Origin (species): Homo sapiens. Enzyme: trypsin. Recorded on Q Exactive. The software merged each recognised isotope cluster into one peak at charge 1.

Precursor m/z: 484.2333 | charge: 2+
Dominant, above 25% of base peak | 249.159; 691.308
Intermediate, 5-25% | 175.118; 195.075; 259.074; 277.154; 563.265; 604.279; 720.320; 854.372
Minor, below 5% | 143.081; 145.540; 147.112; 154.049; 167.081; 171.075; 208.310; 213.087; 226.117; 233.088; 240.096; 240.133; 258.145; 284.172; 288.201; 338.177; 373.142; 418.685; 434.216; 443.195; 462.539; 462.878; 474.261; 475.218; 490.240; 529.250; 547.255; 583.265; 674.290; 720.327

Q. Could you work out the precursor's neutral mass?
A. 966.452 Da, which is the difference m/z − 1.00728 multiplied by 2.

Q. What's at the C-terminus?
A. Residue: arginine (R).

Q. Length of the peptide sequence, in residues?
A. Residues: 11.

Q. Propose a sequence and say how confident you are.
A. IYSGGGGGGSR (confidence 99%)

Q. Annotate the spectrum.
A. y9 691.308; a2 249.159; y10 854.372; y8 604.279; b2 277.154; y1 175.118; y7 547.255; y9-NH3 674.290; y6 490.240; y7-H2O 529.250; y10-H2O^2 418.685

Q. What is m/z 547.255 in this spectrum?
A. At m/z 547.255: y7, corresponding to the last 7 residues (GGGGGSR), charge 1+.

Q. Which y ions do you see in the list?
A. y1, y6, y7, y8, y9 and y10.